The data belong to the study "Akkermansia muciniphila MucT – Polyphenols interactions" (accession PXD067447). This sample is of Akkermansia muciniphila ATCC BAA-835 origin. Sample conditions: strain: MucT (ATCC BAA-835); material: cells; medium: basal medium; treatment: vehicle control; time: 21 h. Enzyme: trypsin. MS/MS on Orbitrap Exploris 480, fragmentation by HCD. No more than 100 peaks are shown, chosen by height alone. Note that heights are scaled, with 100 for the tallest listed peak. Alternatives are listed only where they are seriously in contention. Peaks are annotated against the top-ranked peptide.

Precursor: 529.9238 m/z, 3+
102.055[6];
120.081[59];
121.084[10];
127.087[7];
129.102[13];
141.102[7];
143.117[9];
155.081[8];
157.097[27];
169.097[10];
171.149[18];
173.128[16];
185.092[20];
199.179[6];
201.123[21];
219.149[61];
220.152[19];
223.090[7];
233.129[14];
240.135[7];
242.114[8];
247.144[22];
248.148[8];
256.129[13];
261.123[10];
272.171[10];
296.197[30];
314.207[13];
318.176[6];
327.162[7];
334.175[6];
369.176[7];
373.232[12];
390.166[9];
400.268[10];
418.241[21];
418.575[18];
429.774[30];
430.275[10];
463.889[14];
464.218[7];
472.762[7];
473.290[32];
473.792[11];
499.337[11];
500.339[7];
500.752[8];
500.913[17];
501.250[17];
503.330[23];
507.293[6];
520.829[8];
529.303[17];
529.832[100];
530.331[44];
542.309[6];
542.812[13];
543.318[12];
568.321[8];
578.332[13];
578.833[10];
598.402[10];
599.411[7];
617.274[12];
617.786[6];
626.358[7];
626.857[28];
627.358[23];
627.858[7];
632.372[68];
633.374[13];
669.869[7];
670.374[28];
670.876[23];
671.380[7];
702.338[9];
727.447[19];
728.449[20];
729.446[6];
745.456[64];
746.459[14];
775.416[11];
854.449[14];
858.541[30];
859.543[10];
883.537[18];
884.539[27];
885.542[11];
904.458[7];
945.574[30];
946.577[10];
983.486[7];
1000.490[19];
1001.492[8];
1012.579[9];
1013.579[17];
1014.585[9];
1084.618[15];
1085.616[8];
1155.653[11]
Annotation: 318.176 y3 +NGK | 568.321 y5 +HL | 854.449 y8 +SAQ | 983.486 y9 +E | 702.338 y13(2+) | 500.913 y14(3+) +P | 185.092 b2 +SP | 242.114 b3 +G | 129.102 y1-18 | 157.097 a2 | 102.055 immonium E | 120.081 immonium F | 121.084 immonium F 13C | 501.250 y14(3+) 13C
Best match: SPGICFESAQHLNGK
Reliability: 90%
Modified residues: none
Calculated monoisotopic mass: 1586.7511 Da
Species: Akkermansia muciniphila
Observed mass: 1586.750 Da
Residues whose order the peaks leave open: I4-F6, S8-Q10, H11-L12, N13-K15
Probable co-eluting peptide: FVSPAAEGVEVVKPR (3+, m/z 528.96): 247.144 b2 | 272.171 y2 | 334.175 b3 | 400.268 y3 | 499.337 y4 | 598.402 y5 | 727.447 y6 | 883.537 y8 | 1012.579 y9